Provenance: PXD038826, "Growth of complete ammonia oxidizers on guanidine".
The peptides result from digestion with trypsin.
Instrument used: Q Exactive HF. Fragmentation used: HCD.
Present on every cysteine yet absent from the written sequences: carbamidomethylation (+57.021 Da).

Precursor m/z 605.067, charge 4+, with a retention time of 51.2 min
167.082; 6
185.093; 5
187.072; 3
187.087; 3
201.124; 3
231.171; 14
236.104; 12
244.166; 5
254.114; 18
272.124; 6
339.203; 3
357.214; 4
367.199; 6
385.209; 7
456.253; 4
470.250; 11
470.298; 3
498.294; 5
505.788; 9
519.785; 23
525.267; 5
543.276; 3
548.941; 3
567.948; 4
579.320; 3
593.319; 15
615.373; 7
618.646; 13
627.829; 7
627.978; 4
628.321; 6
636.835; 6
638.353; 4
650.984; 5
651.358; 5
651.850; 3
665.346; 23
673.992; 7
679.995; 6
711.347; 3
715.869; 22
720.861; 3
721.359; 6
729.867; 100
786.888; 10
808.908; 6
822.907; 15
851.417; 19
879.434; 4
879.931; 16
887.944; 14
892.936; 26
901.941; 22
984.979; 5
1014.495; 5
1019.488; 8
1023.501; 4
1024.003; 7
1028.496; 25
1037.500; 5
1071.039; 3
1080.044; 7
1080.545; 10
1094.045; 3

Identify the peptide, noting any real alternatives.
RRHPASSFVFSGEWGTPSSLLV, 0.99

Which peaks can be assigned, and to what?
231.17 is y_2, 615.37 is y_6, 470.25 is b_8++, 519.79 is b_9++, 593.32 is b_10++, 636.84 is b_11++, 665.35 is b_12++, 729.87 is b_13++, 822.91 is b_14++, 548.94 is b_14+++, 851.42 is b_15++, 567.95 is b_15+++, 901.94 is b_16++, 1037.50 is b_19++, 1094.05 is b_20++, 627.83 is b_11-H2O++, 628.32 is b_11-NH3++, 720.86 is b_13-H2O++, 721.36 is b_13-NH3++, 892.94 is b_16-H2O++, 984.98 is b_18-H2O++, 1028.50 is b_19-H2O++, 167.08 is int. PS-H2O, 185.09 is int. PS, 187.07 is int. GE, 201.12 is int. SL, 254.11 is int. PSS-H2O, 272.12 is int. PSS, 385.21 is int. PSSL, 498.29 is int. PSSLL

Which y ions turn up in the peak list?
y2 and y6.

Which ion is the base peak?
The identity of the m/z 729.867 peak is b_13++: the first 13 residues (RRHPASSFVFSGE), charge 2+.

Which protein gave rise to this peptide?
Nitroreductase (NITINOP_0163, A0A0S4KL71), residues 179 to 200.